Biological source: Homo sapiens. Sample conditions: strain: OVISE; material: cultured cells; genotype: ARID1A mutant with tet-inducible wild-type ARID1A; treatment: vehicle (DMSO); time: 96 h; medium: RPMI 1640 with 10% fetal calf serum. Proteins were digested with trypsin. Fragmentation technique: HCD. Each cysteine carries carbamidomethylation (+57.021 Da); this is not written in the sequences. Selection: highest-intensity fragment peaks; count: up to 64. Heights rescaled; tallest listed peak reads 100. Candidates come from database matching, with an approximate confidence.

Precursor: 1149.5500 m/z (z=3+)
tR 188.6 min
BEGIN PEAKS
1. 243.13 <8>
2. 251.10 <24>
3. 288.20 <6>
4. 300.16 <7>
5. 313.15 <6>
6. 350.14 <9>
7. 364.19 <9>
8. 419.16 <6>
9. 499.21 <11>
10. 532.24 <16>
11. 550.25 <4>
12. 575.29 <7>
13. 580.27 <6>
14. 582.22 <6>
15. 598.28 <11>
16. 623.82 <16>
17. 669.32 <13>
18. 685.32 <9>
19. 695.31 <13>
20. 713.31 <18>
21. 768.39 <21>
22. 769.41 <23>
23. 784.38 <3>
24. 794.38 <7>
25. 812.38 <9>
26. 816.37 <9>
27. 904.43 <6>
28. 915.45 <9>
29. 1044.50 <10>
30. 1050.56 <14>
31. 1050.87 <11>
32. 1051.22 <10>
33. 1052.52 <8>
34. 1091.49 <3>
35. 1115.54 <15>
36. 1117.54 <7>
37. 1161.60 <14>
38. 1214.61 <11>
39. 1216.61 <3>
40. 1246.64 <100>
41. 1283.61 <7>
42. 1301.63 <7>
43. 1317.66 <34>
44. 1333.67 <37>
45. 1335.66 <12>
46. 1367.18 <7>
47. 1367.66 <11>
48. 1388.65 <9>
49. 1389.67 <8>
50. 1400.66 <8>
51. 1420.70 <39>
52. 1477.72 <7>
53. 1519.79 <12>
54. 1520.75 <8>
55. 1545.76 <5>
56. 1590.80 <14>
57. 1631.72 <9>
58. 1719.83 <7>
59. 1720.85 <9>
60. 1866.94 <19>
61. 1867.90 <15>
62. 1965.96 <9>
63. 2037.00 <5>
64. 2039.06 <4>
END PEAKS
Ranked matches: {"SYIEGYVPSQADVAVFEAVSSPPPADLCHALR picked at isotope +1": "medium", "SYIEGYVPSQ[Deamidated]ADVAVFEAVSSPPPADLCHALR": "very low"}
Protein match: Elongation factor 1-beta (EEF1B2, P24534) | Residues: 23-54 | Species: Homo sapiens | Observed mass: 3445.628 Da (M+1 peak)
Peaks accounted for (top candidate): 288.20 y2, 769.41 y6, 1052.52 y9, 575.29 y10^2, 1246.64 y11, 623.82 y11^2, 1333.67 y12, 1420.70 y13, 1519.79 y14, 1590.80 y15, 1719.83 y16, 1866.94 y17, 1965.96 y18, 2037.00 y19, 1161.60 y22^2, 1317.66 y25^2, 1367.18 y26^2, 251.10 b2, 364.19 b3, 550.25 b5, 713.31 b6, 812.38 b7, 1117.54 y21-17^2, 1216.61 y23-18^2, 532.24 b5-18, 695.31 b6-18, 794.38 b7-18, 685.32 a6, 243.13 int(IE), 300.16 int(IEG), 313.15 int(PSQ), 350.14 int(EGY), 499.21 int(PSQAD)